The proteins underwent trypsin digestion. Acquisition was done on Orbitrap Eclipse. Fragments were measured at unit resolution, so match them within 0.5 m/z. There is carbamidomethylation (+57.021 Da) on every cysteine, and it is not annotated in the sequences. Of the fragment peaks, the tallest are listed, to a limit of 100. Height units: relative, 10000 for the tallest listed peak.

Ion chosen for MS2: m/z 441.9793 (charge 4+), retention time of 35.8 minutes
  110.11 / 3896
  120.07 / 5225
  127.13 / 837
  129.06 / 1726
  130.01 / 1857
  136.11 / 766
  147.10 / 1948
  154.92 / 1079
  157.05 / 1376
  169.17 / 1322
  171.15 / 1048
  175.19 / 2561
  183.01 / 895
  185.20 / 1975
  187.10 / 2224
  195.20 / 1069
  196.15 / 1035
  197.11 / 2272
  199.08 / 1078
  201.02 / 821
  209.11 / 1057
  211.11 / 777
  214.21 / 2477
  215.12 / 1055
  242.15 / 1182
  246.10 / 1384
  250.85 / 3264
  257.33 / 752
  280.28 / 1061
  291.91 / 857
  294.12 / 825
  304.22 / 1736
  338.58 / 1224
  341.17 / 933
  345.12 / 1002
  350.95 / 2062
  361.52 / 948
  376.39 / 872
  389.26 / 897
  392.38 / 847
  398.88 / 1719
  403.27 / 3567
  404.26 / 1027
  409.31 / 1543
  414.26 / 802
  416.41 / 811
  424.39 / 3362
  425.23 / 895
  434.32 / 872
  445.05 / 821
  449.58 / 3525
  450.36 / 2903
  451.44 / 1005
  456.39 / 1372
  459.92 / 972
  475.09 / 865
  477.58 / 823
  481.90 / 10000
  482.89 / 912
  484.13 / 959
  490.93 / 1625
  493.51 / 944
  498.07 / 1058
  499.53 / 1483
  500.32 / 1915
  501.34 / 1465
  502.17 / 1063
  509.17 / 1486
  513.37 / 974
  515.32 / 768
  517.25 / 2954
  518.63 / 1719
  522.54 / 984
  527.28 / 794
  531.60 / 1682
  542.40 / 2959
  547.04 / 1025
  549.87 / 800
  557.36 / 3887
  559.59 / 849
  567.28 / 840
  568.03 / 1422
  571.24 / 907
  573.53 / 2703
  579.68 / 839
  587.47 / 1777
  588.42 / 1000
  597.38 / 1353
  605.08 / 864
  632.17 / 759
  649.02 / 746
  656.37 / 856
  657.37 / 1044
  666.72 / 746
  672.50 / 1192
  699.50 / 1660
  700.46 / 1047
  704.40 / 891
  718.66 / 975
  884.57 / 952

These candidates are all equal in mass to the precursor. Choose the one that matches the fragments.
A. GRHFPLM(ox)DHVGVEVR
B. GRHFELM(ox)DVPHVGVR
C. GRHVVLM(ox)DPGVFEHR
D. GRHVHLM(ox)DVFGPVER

Pick D, GRHVHLM(ox)DVFGPVER. Tally of matched b and y ions: 11 for A, 7 for B, 8 for C and 19 for D.

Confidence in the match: 0.99
Interpreted peaks: 481.90 -> b8++ | 120.07 -> imm F | 110.11 -> imm H | 557.36 -> y5 | 403.27 -> y3 | 424.39 -> b7++ | 250.85 -> y4++ | 175.19 -> y1 | 214.21 -> b2 | 197.11 -> b2-NH3 | 350.95 -> b6++ | 500.32 -> y4 | 304.22 -> y2 | 404.26 -> y3 isotope | 459.92 -> y8++ | 704.40 -> y6 | 605.08 -> b10++